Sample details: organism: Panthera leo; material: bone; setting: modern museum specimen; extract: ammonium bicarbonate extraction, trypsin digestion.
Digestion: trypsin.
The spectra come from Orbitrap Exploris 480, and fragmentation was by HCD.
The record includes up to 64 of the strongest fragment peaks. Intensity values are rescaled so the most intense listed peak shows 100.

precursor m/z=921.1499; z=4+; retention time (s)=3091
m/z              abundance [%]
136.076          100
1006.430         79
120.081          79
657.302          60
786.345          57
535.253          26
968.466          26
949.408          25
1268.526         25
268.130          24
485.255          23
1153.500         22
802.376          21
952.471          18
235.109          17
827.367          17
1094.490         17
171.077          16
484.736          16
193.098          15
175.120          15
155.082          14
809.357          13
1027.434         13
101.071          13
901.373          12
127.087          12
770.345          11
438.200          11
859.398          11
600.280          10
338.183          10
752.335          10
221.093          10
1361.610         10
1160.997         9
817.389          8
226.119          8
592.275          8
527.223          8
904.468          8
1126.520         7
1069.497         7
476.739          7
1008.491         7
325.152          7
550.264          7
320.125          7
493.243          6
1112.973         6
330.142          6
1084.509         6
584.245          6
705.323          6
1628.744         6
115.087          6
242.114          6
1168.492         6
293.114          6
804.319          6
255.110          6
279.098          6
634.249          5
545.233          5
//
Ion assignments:
y1: 175.120
y2: 338.183
y3: 485.255
y4: 600.280
y5: 657.302
y6: 786.345
y7: 949.408
y8: 1006.430
y9: 1153.500
y10: 1268.526
y19 2+: 1027.434
y22 2+: 1160.997
b4: 330.142
b6: 545.233
b9: 770.345
b10: 827.367
b13: 1094.490
b16: 1361.610
b19: 1628.744
b3-H2O: 255.110
b6-H2O: 527.223
b7-H2O: 584.245
b9-H2O: 752.335
b10-H2O: 809.357
internal-GP-CO: 127.087
internal-GP: 155.082
internal-P(ox)G: 171.077
internal-GY-CO: 193.098
internal-GY: 221.093
internal-GPA: 226.119
internal-GPS: 242.114
internal-GPP(ox): 268.130
internal-YD: 279.098
internal-YE: 293.114
internal-DFG: 320.125
internal-GPP(ox)G: 325.152
internal-P(ox)GPP(ox)G: 438.200
internal-PAGPP(ox)G: 493.243
internal-PP(ox)GPP(ox)G: 535.253
Q immonium: 101.071
F immonium: 120.081
Y immonium: 136.076
Peptide matches:
  GSQGSQGPAGPP(ox)GPP(ox)GPP(ox)GPP(ox)GPSGGGYDFGYEGDFYR (unlikely, 35%)